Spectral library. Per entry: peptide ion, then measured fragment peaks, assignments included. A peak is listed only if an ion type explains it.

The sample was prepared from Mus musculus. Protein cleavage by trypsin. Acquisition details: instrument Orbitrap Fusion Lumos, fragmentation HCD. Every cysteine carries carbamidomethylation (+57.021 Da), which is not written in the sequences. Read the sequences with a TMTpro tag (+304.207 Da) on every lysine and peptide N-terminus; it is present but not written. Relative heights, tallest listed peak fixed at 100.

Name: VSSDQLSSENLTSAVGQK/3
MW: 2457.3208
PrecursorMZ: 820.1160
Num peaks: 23
101.071 4 immonium Q
102.055 3 immonium E
199.071 5 int. SE-H2O
217.082 9 int. SE
305.214 23 cleaved tag
331.125 9 int. SDQ
376.289 5 a(1)+
404.282 19 b(1)+
418.158 7 int. SSDQ
451.320 53 y(1)+
491.315 10 b(2)+
578.345 5 b(3)+
579.380 19 y(2)+
636.401 100 y(3)+
693.375 30 b(4)+
735.470 28 y(4)+
806.503 11 y(5)+
893.539 16 y(6)+
906.527 5 a(6)+
934.519 54 b(6)+
994.583 13 y(7)+
1021.547 33 b(7)+
1237.634 11 b(9)+
Posterior probability: 0.99

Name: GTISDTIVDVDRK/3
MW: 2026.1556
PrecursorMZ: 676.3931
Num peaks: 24
304.214 46 y(2)++
411.262 49 y(4)++
451.322 100 y(1)+
463.284 19 b(2)+
548.377 9 a(3)+
576.369 19 b(3)+
607.417 31 y(2)+
625.376 43 y(8)++
663.400 12 b(4)+
670.394 10 p-H2O+++
705.421 11 y(3)-NH3+
778.428 43 b(5)+
821.519 21 y(4)+
861.464 11 b(6)-H2O+
879.476 30 b(6)+
919.516 13 y(5)-NH3+
992.557 14 b(7)+
1035.615 16 y(6)+
1091.628 9 b(8)+
1092.626 9 b(8)+ isotope
1093.623 12 b(8)+ 2nd isotope
1206.654 22 b(9)+
1249.745 12 y(8)+
1451.803 21 y(10)+
Posterior probability: 0.99

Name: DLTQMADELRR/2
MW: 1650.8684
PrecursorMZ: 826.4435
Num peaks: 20
112.087 6 immonium R-NH3
175.119 100 y(1)+
305.214 10 cleaved tag
420.242 35 b(1)+
444.304 11 y(3)+
533.326 12 b(2)+
556.322 10 y(4)-NH3+
573.348 33 y(4)+
616.825 20 y(10)++
634.371 6 b(3)+
734.438 7 a(4)+
739.385 25 b(10)++
762.436 10 b(4)+
817.438 48 p-H2O++
817.928 79 p-NH3++
893.475 9 b(5)+
1079.536 31 b(7)+
1208.580 11 b(8)+
1232.647 14 y(10)+
1477.765 32 b(10)+
Posterior probability: 0.99

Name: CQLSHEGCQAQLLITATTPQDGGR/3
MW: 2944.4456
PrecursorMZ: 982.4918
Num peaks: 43
110.071 20 immonium H
158.093 5 y(1)-NH3+
175.119 10 y(1)+
200.103 4 int. QA
226.119 6 int. PQ
267.109 4 int. HE
289.162 79 y(3)+
341.145 7 int. PQD
404.189 5 y(4)+
456.738 10 b(5)-H2O++
465.246 9 b(1)+
465.743 17 b(5)++
530.265 30 b(6)++
558.775 19 b(7)++
593.303 21 b(2)+
612.273 16 y(6)-NH3+
629.301 33 y(6)+
638.790 27 b(8)++
678.395 8 a(3)+
702.820 59 b(9)++
706.388 26 b(3)+
729.336 7 b(10)-H2O++
729.828 6 b(10)-NH3++
730.348 15 y(7)+
738.339 61 b(10)++
775.408 10 b(4)-H2O+
793.424 34 b(4)+
793.857 14 b(11)-NH3++
802.368 100 b(11)++
831.397 23 y(8)+
850.401 8 b(12)-NH3++
858.911 31 b(12)++
902.426 24 y(9)+
912.467 5 b(5)-H2O+
915.453 9 b(13)++
930.480 16 b(5)+
1003.481 65 y(10)+
1059.522 13 b(6)+
1229.649 37 y(12)+
1276.573 4 b(8)+
1342.735 17 y(13)+
1470.788 8 y(14)+
1541.836 5 y(15)+
Posterior probability: 0.99

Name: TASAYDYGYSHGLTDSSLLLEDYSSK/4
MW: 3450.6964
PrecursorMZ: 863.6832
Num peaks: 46
110.071 9 immonium H
136.076 74 immonium Y
199.181 16 int. LL-CO
227.176 9 int. LL
243.134 15 int. LE
251.103 13 int. YS
279.098 6 int. YD
305.215 13 cleaved tag
358.161 13 int. LED
406.262 8 b(1)+
451.320 71 y(1)+
477.300 7 b(2)+
538.353 83 y(2)+
564.332 9 b(3)+
625.385 90 y(3)+
635.369 30 b(4)+
760.855 10 b(11)++
788.448 36 y(4)+
789.364 18 b(12)++
789.867 25 b(12)++ isotope
798.430 10 b(5)+
845.906 21 b(13)++
846.408 35 b(13)++ isotope
887.425 7 b(14)-H2O++
896.433 8 b(14)++
896.931 11 b(14)++ isotope
903.475 21 y(5)+
913.458 40 b(6)+
953.941 26 b(15)++
954.445 37 b(15)++ isotope
988.454 12 b(16)-H2O++
997.460 9 b(16)++
997.960 20 b(16)++ isotope
1031.969 53 b(17)-H2O++
1032.469 100 b(17)-H2O++ isotope
1040.974 21 b(17)++
1041.478 35 b(17)++ isotope
1088.516 27 b(18)-H2O++
1089.015 59 b(18)-H2O++ isotope
1097.515 19 b(18)++
1098.018 45 b(18)++ isotope
1133.549 12 b(8)+
1154.062 14 b(19)++
1154.561 28 b(19)++ isotope
1296.609 10 b(9)+
1383.633 9 b(10)+
Posterior probability: 0.99